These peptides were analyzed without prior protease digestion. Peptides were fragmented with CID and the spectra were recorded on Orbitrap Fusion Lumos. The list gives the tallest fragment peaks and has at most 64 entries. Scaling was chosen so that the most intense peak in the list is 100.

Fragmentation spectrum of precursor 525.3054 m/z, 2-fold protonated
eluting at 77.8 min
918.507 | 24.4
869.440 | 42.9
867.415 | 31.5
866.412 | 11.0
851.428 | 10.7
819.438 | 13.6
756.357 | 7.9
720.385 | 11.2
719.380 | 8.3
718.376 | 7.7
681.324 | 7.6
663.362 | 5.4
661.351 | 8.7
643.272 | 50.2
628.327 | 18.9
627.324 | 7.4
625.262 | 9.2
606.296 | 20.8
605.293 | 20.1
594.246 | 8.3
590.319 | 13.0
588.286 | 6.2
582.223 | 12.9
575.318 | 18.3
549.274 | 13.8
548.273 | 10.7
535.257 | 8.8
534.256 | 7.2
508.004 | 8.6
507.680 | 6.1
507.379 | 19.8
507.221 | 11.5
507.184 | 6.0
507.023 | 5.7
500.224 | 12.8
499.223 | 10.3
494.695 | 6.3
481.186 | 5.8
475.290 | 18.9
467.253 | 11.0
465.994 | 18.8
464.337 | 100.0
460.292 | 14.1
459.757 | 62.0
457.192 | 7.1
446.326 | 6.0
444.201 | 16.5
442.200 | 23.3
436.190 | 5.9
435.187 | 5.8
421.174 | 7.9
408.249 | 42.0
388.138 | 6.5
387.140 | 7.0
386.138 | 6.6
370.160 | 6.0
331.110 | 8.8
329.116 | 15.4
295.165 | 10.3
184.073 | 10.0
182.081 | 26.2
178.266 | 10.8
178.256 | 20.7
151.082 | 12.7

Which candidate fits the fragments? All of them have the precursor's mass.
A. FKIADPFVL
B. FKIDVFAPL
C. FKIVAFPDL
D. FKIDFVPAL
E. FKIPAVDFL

A, peptide FKIADPFVL. Matches (b and y ions) = 8 for A, 3 for B, 3 for C, 3 for D and 3 for E.

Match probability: 99%
Peak identities: 475.290 y4; 590.319 y5; 661.351 y6; 460.292 b4; 575.318 b5; 819.438 b7; 918.507 b8; 459.757 b8^2+
Apparently also in the isolation window: SFGELALM[Oxidation]Y (2+, m/z 523.75): 182.081 y1; 329.116 y2; 421.174 b4; 442.200 y3; 534.256 b5; 605.293 b6; 718.376 b7